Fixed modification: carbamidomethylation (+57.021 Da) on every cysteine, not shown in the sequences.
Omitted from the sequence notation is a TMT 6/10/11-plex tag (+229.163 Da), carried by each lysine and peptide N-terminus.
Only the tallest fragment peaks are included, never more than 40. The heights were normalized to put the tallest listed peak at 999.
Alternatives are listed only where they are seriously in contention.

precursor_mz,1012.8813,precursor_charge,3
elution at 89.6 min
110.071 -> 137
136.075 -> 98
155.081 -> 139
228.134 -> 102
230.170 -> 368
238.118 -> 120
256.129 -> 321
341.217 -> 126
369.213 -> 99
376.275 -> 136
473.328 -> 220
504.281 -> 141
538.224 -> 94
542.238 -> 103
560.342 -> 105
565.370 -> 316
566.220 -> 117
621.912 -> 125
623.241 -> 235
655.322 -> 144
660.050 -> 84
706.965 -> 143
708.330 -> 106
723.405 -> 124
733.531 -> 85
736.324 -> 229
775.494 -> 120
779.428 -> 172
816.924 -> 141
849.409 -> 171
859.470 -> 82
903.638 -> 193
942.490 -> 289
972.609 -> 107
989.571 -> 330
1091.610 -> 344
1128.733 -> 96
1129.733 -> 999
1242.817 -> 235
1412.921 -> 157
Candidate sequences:
#1 WSYLYPLATNIPNTGFFTFTPK - 60%
Neutral mass: 3035.622 Da
What each peak is:
ion	m/z
y1 +K	376.275
y2 +P	473.328
b4	779.428
b5 +Y	942.490
immonium Y	136.075
whole tag	230.170

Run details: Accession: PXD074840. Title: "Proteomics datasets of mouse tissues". The material is from Mus musculus. The peptides result from digestion with trypsin. Instrument: Orbitrap Exploris 240 (fragmentation by HCD).